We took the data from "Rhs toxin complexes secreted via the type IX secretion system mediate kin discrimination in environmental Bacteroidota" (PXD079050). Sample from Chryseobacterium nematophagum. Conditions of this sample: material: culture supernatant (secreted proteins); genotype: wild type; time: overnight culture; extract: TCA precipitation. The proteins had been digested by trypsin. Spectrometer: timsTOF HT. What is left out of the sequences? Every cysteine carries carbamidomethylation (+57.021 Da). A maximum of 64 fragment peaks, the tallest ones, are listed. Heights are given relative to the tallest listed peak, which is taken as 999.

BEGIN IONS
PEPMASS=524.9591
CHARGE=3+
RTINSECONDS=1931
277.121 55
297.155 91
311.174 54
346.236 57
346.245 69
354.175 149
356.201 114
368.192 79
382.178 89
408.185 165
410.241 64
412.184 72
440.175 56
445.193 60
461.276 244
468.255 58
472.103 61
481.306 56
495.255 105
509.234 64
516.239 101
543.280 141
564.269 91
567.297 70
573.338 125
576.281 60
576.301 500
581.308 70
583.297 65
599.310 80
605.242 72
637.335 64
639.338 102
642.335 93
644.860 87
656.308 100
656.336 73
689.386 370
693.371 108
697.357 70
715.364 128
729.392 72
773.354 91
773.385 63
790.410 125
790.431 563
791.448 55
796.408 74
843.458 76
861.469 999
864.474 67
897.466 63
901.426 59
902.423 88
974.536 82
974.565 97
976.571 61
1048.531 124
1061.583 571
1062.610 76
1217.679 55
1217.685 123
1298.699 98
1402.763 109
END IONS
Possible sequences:
1. IGNAGVSIATLDDAKK (confidence 0.99)
Mods: none
Molecular formula: C67H117N19O24
Mass error: +2.3 ppm
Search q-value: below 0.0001
Measured neutral mass: 1571.855 Da
Annotation:
* 346.245 = y3
* 445.193 = int TLDD
* 461.276 = y4
* 468.255 = y14 3+
* 495.255 = b6-NH3
* 576.301 = y5
* 581.308 = b7-H2O
* 599.310 = b7
* 644.860 = y13 2+
* 689.386 = y6
* 693.371 = y14-NH3 2+
* 790.431 = y7
* 843.458 = y8-H2O
* 861.469 = y8
* 974.565 = y9
* 1061.583 = y10
* 1217.679 = y12
* 1402.763 = y14